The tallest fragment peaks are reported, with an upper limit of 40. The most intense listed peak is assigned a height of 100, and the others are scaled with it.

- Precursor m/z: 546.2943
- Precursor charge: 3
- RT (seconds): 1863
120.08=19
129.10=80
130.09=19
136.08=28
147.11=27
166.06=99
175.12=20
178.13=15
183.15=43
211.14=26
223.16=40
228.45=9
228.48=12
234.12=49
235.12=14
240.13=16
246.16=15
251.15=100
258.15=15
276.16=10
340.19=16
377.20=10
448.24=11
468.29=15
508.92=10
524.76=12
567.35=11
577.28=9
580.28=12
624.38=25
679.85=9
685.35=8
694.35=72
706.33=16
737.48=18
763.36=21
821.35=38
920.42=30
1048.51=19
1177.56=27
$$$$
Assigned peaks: 175.12 (y(1) +R), 468.29 (y(4) +VPP), 567.35 (y(5) +V), 624.38 (y(6) +G), 737.48 (y(7) +L), 235.12 (b(2) +HP), 763.36 (b(6)), 136.08 (immonium Y)
Candidate: HPEVYHHLGVVPPR
ID confidence: 90%
Close rivals: none
Elemental formula: C76H113N23O18 | Calculated monoisotopic mass: 1635.8634 Da | Matched intensity: 15% | Source protein: Nuclear valosin-containing protein-like (NVL, O15381) | Location: 286-299 | Species: Homo sapiens | Precursor neutral mass: 1635.861 Da

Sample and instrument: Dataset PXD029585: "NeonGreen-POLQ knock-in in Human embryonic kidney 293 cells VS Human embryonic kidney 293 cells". The sample material stems from Homo sapiens. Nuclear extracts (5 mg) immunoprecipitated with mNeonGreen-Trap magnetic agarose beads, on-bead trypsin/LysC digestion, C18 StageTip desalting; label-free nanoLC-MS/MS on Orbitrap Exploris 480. Experimental condition: strain: HEK-293T; material: nuclear extract; extract: mNeonGreen-Trap immunoprecipitation. Protease for the digest: trypsin. Instrument: Orbitrap Exploris 480; fragmentation: HCD.